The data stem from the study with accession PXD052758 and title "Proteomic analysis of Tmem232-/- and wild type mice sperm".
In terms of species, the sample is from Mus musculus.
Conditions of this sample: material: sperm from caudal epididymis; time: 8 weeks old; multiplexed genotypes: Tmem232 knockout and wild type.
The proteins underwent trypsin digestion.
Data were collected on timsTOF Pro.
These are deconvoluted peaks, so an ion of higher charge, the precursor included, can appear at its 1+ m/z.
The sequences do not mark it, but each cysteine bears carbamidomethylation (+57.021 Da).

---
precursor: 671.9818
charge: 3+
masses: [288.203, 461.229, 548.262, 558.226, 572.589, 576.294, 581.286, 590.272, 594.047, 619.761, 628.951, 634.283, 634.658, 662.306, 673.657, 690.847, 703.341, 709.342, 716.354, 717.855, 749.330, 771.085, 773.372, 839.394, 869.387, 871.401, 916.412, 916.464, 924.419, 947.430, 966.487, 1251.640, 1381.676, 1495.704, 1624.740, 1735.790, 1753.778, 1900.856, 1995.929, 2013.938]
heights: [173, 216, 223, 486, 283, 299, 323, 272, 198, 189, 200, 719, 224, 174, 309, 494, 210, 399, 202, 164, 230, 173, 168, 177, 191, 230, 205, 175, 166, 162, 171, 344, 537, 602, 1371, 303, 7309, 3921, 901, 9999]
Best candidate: LFEEDEREKEQFCVR
Estimated confidence: firm, 99%
Elemental formula: C86H132N24O30S; Precursor error: -1.3 ppm; Explained intensity: 79%; Bond coverage: 10 of 14; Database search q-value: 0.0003; Source protein: PALM2-AKAP2 fusion protein (Pakap, O54931); Residues: 389-403; Organism: Mus musculus; Neutral mass: 2012.924 Da; Order not shown by the fragments: K9-E10, F12-R15
Interpreted peaks: 548.262 is y8^2, 581.286 is y4, 634.283 is b5, 690.847 is y10^2, 709.342 is y5, 966.487 is y7, 1251.640 is y9, 1495.704 is y11, 1624.740 is y12, 1735.790 is y13-18, 1753.778 is y13, 1900.856 is y14, 2013.938 is precursor